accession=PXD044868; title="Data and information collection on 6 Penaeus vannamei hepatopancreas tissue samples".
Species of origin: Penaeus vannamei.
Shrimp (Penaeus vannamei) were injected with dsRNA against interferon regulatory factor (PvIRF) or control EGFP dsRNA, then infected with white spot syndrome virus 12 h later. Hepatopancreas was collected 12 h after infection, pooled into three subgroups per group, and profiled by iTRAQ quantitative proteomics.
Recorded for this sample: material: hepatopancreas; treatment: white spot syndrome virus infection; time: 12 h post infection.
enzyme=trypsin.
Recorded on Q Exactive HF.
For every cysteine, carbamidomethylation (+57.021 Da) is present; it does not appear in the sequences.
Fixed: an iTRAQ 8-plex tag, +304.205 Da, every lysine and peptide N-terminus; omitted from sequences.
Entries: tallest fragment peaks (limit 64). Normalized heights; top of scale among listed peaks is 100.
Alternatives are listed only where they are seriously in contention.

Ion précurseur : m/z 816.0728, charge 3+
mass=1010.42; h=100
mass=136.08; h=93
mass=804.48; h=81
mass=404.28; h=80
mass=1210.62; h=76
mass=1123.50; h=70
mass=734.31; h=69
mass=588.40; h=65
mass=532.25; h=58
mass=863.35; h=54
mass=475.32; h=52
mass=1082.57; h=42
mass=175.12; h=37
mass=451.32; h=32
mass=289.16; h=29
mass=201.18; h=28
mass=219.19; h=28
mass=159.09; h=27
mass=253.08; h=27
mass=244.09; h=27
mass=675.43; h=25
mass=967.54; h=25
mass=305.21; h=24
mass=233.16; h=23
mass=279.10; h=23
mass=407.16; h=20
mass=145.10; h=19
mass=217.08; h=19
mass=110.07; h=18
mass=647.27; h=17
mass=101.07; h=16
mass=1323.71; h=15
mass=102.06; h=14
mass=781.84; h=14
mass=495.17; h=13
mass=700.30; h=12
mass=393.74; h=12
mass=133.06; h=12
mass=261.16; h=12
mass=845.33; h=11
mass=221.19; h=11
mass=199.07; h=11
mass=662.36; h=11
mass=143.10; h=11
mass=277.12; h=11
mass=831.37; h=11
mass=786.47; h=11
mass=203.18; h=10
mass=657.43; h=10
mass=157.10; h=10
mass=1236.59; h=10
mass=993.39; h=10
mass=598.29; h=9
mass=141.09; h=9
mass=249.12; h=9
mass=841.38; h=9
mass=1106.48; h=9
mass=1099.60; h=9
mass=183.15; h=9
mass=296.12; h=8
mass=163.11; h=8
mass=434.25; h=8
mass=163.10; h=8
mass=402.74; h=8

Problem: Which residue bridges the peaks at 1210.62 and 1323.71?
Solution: The gap is 113.09, which matches leucine or isoleucine (L/I), residue mass 113.08.

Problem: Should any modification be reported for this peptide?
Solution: None to report.

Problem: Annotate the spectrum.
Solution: {"101.07": "imm(Q)", "102.06": "imm(E)", "136.08": "imm(Y)", "175.12": "y1", "199.07": "int. SE-H2O", "217.08": "int. SE", "233.16": "int. LF-CO", "244.09": "int. DQ", "249.12": "int. FE-CO", "261.16": "int. LF", "277.12": "int. FE", "279.10": "int. YD", "289.16": "y2", "404.28": "b1", "407.16": "int. YDQ", "475.32": "b2", "495.17": "int. SEYD", "532.25": "y4", "588.40": "b3", "647.27": "y5", "657.43": "b4-H2O", "675.43": "b4", "734.31": "y6", "804.48": "b5", "845.33": "y7-H2O", "863.35": "y7", "967.54": "b6", "993.39": "y8-NH3", "1010.42": "y8", "1082.57": "b7", "1106.48": "y9-NH3", "1123.50": "y9", "1210.62": "b8", "1236.59": "y10", "1323.71": "b9"}

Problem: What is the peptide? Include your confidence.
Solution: {"VALSEYDQILFESDNENR": 0.99}

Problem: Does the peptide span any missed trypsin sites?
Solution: None were missed.

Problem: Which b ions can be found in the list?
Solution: b1, b2, b3, b4, b5, b6, b7, b8 and b9.

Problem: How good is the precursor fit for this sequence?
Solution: Error in ppm: 0.0 (calculated m/z 816.0728).